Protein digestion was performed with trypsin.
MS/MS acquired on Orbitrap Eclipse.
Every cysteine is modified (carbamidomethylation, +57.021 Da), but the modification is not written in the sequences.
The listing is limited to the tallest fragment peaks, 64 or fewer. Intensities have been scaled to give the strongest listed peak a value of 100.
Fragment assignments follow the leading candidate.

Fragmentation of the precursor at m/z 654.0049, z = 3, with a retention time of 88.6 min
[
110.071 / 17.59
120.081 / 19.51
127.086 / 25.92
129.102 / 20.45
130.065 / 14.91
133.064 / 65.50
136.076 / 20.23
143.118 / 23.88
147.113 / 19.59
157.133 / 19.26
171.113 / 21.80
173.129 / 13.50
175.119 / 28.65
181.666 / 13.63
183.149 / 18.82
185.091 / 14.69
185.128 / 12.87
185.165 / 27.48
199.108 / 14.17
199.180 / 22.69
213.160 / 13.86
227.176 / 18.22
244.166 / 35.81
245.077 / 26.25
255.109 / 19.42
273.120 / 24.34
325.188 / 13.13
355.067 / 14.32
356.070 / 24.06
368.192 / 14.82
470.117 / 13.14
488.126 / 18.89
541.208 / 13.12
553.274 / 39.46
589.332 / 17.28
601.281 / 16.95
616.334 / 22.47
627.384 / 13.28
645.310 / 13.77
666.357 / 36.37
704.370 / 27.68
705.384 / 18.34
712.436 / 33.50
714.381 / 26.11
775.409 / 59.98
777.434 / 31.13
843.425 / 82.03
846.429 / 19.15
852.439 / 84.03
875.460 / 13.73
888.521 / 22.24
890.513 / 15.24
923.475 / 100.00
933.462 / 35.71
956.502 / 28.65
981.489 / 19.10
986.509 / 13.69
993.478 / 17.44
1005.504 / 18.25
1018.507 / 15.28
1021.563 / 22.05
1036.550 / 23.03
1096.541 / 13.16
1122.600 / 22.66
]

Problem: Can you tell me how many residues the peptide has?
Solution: Number of residues: 18.

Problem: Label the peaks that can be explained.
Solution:
* 175.12 = y1 +R
* 589.33 = y5
* 704.37 = y6 +D
* 775.41 = y7 +A
* 846.43 = y8 +A
* 933.46 = y9 +S
* 714.38 = b6
* 843.43 = b7 +E
* 956.50 = b8 +L
* 986.51 = y10-18
* 255.11 = b2-17
* 368.19 = b3-17

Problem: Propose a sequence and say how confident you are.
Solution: DRITDLELASAADEATLR (high, 99%)

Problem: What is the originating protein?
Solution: Phenolphthiocerol/phthiocerol polyketide synthase subunit C (ppsC, P96202), residues 1272 to 1289.